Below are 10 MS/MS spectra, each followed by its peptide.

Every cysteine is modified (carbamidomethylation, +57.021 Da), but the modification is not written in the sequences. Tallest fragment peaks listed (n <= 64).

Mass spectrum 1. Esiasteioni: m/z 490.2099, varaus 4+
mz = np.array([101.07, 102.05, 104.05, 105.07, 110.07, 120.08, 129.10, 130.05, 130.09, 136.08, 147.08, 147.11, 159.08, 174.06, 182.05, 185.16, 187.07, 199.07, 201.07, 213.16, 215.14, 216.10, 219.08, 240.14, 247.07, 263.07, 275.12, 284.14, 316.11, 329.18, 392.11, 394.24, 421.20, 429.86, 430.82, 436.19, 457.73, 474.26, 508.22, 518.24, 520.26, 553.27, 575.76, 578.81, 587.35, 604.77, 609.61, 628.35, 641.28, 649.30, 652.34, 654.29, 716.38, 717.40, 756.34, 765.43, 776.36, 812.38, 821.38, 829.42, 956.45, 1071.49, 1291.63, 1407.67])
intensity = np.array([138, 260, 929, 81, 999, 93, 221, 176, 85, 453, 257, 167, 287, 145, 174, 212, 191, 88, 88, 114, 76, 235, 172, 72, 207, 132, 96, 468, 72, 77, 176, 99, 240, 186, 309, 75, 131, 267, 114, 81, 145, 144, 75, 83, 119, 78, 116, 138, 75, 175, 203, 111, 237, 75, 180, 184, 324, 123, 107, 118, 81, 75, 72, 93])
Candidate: MDAEFRHDSGYEVHHQ (firm, 99%)
Labelled peaks:
y1 147.08
y2 284.14
y3 421.20
y4 520.26
y5 649.30
y6 812.38
y10++ 604.77
y12++ 756.34
y15+++ 609.61
b2 247.07
y1-NH3 130.05
a2 219.08
internal DA-CO 159.08
internal DA 187.07
internal HH 275.12
internal DAE 316.11
imm. Q 101.07
imm. E 102.05
imm. M 104.05
imm. H 110.07
imm. F 120.08
imm. Y 136.08

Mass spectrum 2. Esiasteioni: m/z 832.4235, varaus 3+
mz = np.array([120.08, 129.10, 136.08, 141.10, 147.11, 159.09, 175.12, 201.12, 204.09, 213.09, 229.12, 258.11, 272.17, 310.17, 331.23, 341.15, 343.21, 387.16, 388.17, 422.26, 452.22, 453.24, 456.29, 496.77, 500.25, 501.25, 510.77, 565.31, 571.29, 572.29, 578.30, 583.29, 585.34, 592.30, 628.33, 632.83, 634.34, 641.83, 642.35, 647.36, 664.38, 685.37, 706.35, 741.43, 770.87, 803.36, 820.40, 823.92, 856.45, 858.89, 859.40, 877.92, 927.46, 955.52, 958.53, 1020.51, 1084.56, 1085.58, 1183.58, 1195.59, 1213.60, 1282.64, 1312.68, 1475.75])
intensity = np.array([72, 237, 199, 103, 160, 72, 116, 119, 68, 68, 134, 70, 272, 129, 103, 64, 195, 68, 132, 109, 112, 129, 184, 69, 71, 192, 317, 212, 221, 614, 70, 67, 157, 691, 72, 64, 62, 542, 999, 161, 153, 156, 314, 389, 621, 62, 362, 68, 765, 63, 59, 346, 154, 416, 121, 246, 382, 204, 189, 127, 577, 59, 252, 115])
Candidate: RKHPDADSLYVEEVDVGEIAPR (firm, 99%)
Labelled peaks:
y1 175.12
y2 272.17
y3 343.21
y4 456.29
y5 585.34
y6 642.35
y7 741.43
y8 856.45
y9 955.52
y10 1084.56
y11 1213.60
y12 1312.68
y13 1475.75
b3 422.26
b5 634.34
b7 820.40
b9 1020.51
b9++ 510.77
b10 1183.58
b10++ 592.30
b11 1282.64
b11++ 641.83
b12++ 706.35
b13++ 770.87
b15++ 877.92
b16++ 927.46
y11-H2O 1195.59
b10-H2O++ 583.29
b11-H2O++ 632.83
internal SL 201.12
internal PD 213.09
internal VE 229.12
imm. Y 136.08

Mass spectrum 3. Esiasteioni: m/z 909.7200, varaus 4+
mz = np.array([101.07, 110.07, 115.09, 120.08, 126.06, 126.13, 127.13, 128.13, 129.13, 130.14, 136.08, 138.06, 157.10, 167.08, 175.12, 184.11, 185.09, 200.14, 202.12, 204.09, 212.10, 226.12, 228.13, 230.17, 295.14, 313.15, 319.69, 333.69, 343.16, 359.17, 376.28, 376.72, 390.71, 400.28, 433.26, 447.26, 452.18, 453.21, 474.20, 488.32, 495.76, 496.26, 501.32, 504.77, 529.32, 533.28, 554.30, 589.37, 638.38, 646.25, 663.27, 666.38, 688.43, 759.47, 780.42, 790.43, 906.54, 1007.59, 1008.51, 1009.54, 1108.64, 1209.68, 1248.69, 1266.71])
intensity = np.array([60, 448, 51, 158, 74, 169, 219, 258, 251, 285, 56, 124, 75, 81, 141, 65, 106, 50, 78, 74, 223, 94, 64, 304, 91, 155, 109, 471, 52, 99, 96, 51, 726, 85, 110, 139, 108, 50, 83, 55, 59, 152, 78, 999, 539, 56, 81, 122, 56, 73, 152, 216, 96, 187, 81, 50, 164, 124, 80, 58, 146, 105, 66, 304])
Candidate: (+42.01)-QELPREKYLTWASRQEPSQGTTTFAVTSILR (good, 90%)
Labelled peaks:
y1 175.12
y4 488.32
y5 589.37
y6 688.43
y7 759.47
y8 906.54
y9 1007.59
y10 1108.64
y11 1209.68
y12 1266.71
b11+++ 496.26
y12-H2O 1248.69
imm. Q 101.07
imm. F 120.08
imm. Y 136.08

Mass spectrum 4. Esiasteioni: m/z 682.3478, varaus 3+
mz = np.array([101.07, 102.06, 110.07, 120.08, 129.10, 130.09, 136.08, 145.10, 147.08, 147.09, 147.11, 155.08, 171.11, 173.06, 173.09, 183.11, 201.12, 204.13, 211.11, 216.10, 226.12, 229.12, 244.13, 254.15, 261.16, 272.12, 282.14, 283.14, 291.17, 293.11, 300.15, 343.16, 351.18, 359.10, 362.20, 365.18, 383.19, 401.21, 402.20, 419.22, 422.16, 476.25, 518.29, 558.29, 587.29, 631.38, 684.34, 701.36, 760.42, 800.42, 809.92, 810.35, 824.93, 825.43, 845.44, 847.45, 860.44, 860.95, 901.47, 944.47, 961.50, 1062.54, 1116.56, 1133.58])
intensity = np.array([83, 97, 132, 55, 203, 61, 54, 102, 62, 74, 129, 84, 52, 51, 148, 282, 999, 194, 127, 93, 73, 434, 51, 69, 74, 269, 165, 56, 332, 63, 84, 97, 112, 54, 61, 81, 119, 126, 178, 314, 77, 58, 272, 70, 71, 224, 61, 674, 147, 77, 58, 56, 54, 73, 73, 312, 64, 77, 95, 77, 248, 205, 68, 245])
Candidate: (+42.01)-EELNREVATNSELVQSGK (good, 90%)
Labelled peaks:
y1 147.11
y2 204.13
y3 291.17
y4 419.22
y5 518.29
y6 631.38
y7 760.42
y8 847.45
y9 961.50
y10 1062.54
y11 1133.58
y1-H2O 129.10
y1-NH3 130.09
y4-H2O 401.21
y4-NH3 402.20
y9-NH3 944.47
y11-H2O++ 558.29
internal EVA-H2O 282.14
internal EVA 300.15
imm. Q 101.07
imm. E 102.06

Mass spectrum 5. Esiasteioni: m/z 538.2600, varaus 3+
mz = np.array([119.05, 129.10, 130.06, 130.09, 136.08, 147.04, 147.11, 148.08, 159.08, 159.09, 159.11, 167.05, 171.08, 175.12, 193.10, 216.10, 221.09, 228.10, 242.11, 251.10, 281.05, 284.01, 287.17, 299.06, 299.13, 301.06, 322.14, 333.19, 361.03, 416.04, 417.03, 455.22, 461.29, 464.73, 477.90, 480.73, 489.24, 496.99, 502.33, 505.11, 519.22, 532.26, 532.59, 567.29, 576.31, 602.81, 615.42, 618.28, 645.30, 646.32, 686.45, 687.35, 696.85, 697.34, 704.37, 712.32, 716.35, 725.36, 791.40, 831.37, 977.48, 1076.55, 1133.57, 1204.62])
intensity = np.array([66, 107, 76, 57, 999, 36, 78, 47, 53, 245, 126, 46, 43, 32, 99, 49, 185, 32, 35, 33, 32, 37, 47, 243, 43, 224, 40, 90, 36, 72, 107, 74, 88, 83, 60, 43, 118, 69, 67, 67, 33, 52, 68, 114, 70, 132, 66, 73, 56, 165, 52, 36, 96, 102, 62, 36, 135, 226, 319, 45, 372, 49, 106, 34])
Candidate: YGTSAGVWSQDKWK (firm, 99%)
Labelled peaks:
y1 147.11
y2 333.19
y3 461.29
y4 576.31
y5 704.37
y6 791.40
y7 977.48
y7++ 489.24
y8 1076.55
y9 1133.57
y9++ 567.29
y10++ 602.81
y11++ 646.32
y12++ 696.85
y13++ 725.36
b2 221.09
b3 322.14
y1-H2O 129.10
y1-NH3 130.09
y5-NH3 687.35
y7-NH3++ 480.73
y13-H2O++ 716.35
b6-H2O 519.22
b7-H2O 618.28
a2 193.10
precursor-H2O+++ 532.26
precursor-NH3+++ 532.59
internal GT 159.08
internal SQ 216.10
imm. Y 136.08
imm. W 159.09

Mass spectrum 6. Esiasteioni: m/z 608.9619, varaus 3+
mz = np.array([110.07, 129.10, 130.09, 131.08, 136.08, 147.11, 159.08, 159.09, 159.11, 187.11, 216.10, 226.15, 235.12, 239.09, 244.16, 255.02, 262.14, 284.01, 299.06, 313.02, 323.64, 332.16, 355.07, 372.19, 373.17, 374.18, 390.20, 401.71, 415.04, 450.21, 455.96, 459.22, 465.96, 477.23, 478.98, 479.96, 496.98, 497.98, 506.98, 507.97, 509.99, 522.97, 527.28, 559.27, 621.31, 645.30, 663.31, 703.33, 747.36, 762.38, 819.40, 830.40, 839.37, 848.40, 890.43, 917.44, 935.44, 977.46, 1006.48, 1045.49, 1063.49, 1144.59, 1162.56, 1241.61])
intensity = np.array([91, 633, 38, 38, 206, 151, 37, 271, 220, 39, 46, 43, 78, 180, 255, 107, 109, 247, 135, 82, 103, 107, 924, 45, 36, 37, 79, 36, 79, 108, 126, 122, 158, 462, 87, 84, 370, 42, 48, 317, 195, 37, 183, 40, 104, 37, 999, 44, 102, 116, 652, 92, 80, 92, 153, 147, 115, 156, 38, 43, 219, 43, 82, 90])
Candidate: KSPVDYGTSAGVWSQDK (firm, 99%)
Labelled peaks:
y1 147.11
y2 262.14
y3 390.20
y4 477.23
y5 663.31
y5++ 332.16
y6 762.38
y7 819.40
y8 890.43
y9 977.46
b5 527.28
b7 747.36
b7++ 374.18
b8 848.40
b9 935.44
b10 1006.48
b11 1063.49
b12 1162.56
y1-H2O 129.10
y1-NH3 130.09
y3-H2O 372.19
y3-NH3 373.17
y4-H2O 459.22
y5-H2O 645.30
y5-NH3++ 323.64
b8-H2O 830.40
b9-H2O 917.44
b11-H2O 1045.49
internal GT-CO 131.08
internal GT 159.08
internal SQ 216.10
imm. Y 136.08
imm. W 159.09

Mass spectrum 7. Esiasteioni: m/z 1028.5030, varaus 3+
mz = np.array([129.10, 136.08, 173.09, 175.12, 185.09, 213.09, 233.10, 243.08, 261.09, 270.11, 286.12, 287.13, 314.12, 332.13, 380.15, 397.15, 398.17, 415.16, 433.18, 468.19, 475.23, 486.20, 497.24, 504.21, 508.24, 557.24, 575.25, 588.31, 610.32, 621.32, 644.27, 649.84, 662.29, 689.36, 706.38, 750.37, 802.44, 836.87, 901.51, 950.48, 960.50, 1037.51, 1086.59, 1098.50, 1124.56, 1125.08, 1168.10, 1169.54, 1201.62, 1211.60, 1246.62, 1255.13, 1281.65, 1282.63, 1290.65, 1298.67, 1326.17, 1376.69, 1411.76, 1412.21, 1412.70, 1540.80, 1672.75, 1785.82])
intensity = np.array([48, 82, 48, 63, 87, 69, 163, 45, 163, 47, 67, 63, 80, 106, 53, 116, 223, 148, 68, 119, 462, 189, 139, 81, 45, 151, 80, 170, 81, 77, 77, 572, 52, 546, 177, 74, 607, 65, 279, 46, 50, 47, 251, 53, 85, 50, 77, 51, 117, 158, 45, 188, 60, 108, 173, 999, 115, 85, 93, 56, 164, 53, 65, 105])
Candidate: EMATAASSSSLEKSYELPDGQVITIGNER (firm, 99%)
Labelled peaks:
y1 175.12
y4 475.23
y5 588.31
y6 689.36
y7 802.44
y8 901.51
y10 1086.59
y11 1201.62
y12 1298.67
y12++ 649.84
y13 1411.76
y13++ 706.38
y14 1540.80
y21++ 1168.10
y23++ 1255.13
y24++ 1290.65
y25++ 1326.17
y26++ 1376.69
y27++ 1412.21
b2 261.09
b3 332.13
b4 433.18
b5 504.21
b6 575.25
b7 662.29
b16 1672.75
b16++ 836.87
b17 1785.82
y2-NH3 287.13
y12-NH3 1281.65
y23-NH3++ 1246.62
b2-H2O 243.08
b3-H2O 314.12
b4-H2O 415.16
b5-H2O 486.20
b6-H2O 557.24
b7-H2O 644.27
a2 233.10
internal AT 173.09
internal PD-CO 185.09
internal PD 213.09
internal PDG 270.11
internal SYE 380.15
internal PDGQ 398.17
internal PDGQV 497.24
internal EKSY 508.24
internal PDGQVI 610.32
imm. Y 136.08
y27++ 13C 1412.70

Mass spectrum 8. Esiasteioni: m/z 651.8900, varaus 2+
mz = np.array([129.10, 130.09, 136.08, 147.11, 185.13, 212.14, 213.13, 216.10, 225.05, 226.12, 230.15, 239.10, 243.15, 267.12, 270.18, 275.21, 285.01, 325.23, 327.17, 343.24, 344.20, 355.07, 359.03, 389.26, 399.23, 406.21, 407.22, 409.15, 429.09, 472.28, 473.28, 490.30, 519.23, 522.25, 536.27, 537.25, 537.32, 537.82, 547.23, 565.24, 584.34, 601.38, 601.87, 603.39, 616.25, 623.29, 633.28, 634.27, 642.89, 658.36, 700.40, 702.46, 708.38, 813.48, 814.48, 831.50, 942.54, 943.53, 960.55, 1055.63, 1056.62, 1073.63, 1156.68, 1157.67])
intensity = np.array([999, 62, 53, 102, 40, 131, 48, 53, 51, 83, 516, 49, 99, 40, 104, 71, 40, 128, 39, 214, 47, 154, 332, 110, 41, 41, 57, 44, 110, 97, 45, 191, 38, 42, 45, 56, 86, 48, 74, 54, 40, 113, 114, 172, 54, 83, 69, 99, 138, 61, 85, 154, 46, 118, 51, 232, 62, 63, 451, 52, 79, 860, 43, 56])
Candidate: TKLEEVLTNKK (firm, 99%)
Labelled peaks:
y1 147.11
y2 275.21
y3 389.26
y4 490.30
y5 603.39
y6 702.46
y7 831.50
y8 960.55
y9 1073.63
y9++ 537.32
b2 230.15
b3 343.24
b4 472.28
b6 700.40
b7 813.48
y1-H2O 129.10
y1-NH3 130.09
y4-NH3 473.28
y7-NH3 814.48
y8-H2O 942.54
y8-NH3 943.53
y9-H2O 1055.63
b2-H2O 212.14
b2-NH3 213.13
b3-H2O 325.23
precursor-H2O++ 642.89
internal TN 216.10
internal NK 243.15
internal TNK 344.20

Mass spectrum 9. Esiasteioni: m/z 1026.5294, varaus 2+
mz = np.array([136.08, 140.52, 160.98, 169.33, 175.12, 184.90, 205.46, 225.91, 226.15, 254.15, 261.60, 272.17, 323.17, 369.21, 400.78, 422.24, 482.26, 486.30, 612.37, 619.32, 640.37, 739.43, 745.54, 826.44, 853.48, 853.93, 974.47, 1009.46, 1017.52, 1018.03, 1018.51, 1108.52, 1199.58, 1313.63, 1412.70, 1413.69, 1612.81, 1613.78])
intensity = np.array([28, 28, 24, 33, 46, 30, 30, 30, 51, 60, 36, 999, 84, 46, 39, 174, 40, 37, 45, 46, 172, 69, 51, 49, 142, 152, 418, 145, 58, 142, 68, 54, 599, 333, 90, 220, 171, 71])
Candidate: PGVSVSLVNPQPSNGHFSTK (good, 90%)
Labelled peaks:
y4 482.26
y5 619.32
y9 974.47
y11 1199.58
y12 1313.63
y13 1412.70
y15 1612.81
b3 254.15
b7 640.37
b8 739.43
b9 853.48
b4-H2O 323.17
b5-H2O 422.24
a3 226.15
a7 612.37
precursor-H2O++ 1017.52
precursor-NH3++ 1018.03

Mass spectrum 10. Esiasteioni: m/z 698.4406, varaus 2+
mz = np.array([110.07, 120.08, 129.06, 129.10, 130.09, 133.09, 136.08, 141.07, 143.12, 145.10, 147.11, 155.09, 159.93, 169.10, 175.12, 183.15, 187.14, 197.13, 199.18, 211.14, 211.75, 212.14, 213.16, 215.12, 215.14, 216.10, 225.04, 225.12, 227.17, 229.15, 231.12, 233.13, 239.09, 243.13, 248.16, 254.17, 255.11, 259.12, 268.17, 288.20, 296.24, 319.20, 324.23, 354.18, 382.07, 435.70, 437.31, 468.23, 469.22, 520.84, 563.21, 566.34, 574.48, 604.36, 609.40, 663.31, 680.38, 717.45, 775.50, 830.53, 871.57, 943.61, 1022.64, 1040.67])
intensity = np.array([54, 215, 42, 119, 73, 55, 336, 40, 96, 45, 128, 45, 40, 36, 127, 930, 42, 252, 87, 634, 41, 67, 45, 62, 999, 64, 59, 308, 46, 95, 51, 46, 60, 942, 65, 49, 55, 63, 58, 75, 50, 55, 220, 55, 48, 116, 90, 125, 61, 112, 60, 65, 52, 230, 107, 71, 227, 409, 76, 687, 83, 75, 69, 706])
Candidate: ELLPIILTALATK (firm, 99%)
Labelled peaks:
y1 147.11
y2 248.16
y3 319.20
y6 604.36
y7 717.45
y8 830.53
y9 943.61
y10 1040.67
y10++ 520.84
b2 243.13
y1-H2O 129.10
y1-NH3 130.09
b2-H2O 225.12
a2 215.14
internal LP-CO 183.15
internal LL-CO 199.18
internal LP 211.14
internal LL 227.17
internal LLP 324.23
internal LLPI 437.31
internal PIILTA 609.40

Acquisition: Organism of origin: Homo sapiens. Peptide fragmentation: HCD.